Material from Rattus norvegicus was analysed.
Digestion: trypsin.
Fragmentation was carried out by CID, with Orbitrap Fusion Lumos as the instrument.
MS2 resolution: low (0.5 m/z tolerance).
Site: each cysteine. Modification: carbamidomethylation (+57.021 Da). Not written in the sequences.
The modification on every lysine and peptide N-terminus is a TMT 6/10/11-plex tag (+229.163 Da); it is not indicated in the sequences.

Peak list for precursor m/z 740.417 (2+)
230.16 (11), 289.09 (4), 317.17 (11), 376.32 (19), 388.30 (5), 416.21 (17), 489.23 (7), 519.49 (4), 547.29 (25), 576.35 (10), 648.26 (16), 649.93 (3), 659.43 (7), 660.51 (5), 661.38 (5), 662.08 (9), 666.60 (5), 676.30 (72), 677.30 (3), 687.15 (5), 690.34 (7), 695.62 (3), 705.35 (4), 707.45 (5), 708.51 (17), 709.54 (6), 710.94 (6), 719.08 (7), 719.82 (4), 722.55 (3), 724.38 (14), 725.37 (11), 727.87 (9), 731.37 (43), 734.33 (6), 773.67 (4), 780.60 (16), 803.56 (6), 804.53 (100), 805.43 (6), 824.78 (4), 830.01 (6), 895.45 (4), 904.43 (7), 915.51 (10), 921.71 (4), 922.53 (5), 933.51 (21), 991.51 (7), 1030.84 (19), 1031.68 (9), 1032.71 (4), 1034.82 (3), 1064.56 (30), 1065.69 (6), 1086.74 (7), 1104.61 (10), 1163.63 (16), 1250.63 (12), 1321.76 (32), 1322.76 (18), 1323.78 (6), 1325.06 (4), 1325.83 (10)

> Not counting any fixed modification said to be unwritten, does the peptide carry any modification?
No, none.

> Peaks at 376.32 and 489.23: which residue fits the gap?
That is a gap of 112.91, so it matches leucine or isoleucine (L/I) (residue mass 113.08).

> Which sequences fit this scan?
SVMEPMSLK, probability 99%

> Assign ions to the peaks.
| m/z | ion |
|---|---|
| 804.53 | y5 |
| 676.30 | b4 |
| 731.37 | parent-H2O(2+) |
| 1064.56 | y7 |
| 547.29 | b3 |
| 933.51 | y6 |
| 376.32 | y1 |
| 416.21 | b2 |
| 1163.63 | y8 |
| 317.17 | b1 |
| 576.35 | y3 |
| 915.51 | y6-H2O |
| 1104.61 | b8 |
| 489.23 | y2 |
| 904.43 | b6 |
| 991.51 | b7 |
| 690.34 | y4-NH3 |
| 805.43 | y5 13C |
| 1065.69 | y7 13C |
| 707.45 | y4 |
| 388.30 | a2 |
| 677.30 | b4 13C |